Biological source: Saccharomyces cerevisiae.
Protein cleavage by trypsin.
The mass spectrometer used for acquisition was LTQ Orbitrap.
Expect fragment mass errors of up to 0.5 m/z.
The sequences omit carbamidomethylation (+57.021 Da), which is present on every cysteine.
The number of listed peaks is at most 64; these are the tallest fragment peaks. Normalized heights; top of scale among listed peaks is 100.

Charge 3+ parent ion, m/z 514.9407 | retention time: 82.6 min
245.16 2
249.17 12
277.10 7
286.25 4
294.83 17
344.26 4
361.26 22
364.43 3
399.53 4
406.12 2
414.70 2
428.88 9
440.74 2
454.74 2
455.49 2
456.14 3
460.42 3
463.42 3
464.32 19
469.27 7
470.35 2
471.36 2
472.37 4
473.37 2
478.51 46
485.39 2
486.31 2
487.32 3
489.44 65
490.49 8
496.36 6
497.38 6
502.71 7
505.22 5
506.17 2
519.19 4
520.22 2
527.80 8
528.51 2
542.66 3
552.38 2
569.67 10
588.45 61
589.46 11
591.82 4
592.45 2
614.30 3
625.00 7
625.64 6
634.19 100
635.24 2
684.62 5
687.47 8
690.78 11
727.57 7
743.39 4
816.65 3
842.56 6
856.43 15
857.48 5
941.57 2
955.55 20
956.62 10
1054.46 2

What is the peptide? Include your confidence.
IFHTVEEVVQWR - secure

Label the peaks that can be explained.
* 294.83 = y4 2+
* 361.26 = y2
* 364.43 = b6 2+
* 428.88 = b7 2+
* 464.32 = y7-H2O 2+
* 478.51 = b8 2+
* 489.44 = y3
* 490.49 = y3 13C
* 527.80 = b9 2+
* 588.45 = y4
* 589.46 = y4 13C
* 687.47 = y5
* 727.57 = b6
* 856.43 = b7
* 857.48 = b7 13C
* 955.55 = b8
* 956.62 = b8 13C

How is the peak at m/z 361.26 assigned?
You are looking at y2 at m/z 361.26, which corresponds to the last 2 residues (WR), charge 1+.

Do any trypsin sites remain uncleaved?
No missed sites.

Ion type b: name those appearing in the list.
b6, b7, b8 and b9.

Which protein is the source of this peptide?
Pantoate--beta-alanine ligase (PAN6, P40459), residues 3 to 14.